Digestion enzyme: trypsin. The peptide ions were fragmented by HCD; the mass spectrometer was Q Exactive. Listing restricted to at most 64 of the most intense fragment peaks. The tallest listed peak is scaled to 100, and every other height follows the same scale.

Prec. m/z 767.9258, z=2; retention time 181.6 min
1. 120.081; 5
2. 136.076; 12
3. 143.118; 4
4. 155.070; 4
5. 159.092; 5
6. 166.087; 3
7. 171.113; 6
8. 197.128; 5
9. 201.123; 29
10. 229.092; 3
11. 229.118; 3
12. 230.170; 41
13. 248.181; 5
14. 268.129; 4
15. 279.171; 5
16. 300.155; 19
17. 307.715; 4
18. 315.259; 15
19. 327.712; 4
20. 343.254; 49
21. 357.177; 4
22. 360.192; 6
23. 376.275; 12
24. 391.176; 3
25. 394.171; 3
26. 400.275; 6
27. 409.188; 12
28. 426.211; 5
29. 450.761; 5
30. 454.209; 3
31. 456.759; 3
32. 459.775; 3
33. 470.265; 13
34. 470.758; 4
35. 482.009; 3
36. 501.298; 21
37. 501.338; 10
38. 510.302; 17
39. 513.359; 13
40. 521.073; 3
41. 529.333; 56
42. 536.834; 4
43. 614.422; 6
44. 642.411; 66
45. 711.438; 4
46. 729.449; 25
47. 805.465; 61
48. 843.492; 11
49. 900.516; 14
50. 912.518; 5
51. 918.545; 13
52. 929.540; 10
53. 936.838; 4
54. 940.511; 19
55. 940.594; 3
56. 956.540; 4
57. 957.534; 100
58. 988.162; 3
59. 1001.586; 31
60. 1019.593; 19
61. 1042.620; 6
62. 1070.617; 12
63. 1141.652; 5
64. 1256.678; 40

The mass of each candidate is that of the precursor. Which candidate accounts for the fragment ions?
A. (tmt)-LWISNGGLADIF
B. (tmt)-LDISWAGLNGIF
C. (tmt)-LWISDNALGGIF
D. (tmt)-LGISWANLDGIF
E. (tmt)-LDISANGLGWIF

Chosen: A ((tmt)-LWISNGGLADIF). b and y ion matches: 12 for A, 4 for B, 7 for C, 6 for D and 8 for E.

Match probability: 0.99
What each peak is:
mz,ion
120.081,immonium F
143.118,internal-GL-CO
159.092,immonium W
166.087,y1
171.113,internal-GL
201.123,internal-IS
229.092,internal-NGG
229.118,internal-DI
230.170,tag ion
279.171,y2
300.155,internal-LAD
315.259,a1
343.254,b1
357.177,internal-GLAD
501.338,a2
529.333,b2
614.422,a3
642.411,b3
711.438,b4-H2O
729.449,b4
843.492,b5
900.516,b6
929.540,a7
940.511,b7-NH3
957.534,b7
1042.620,a8
1070.617,b8
1141.652,b9
1256.678,b10